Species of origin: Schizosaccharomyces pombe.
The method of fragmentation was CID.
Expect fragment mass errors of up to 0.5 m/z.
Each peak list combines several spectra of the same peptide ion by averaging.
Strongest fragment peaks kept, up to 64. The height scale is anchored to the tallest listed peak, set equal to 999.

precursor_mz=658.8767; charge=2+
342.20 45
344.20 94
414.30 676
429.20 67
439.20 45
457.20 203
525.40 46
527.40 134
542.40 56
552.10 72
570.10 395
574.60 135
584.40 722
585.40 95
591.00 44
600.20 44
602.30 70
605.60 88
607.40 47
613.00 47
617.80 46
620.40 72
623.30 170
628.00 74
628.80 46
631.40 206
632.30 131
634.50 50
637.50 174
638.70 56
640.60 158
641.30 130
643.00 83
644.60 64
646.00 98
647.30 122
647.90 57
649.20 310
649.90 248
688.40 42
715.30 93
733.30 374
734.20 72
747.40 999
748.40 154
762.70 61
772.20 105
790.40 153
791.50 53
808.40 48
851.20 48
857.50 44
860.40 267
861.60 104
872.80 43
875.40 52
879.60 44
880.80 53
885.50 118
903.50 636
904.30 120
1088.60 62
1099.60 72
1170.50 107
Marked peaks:
y4 414.30
y5 527.40
y6 584.40
y7 747.40
y8 860.40
y10 1088.60
y11++ 602.30
b3 344.20
b4 457.20
b5 570.10
b6 733.30
b7 790.40
b8 903.50
b10 1099.60
b11 1170.50
b4-H2O 439.20
b6-H2O 715.30
b8-H2O 885.50
a4 429.20
a5 542.40
precursor-H2O++ 649.90
y6 isotope 585.40
b6 isotope 734.20
y7 isotope 748.40
b7 isotope 791.50
y8 isotope 861.60
Rank 1: IDDLLYGLPVAK (prob. 99%)
PTMs: none; Chemical formula: C62H101N13O18; Backbone bonds with an ion: 10 of 11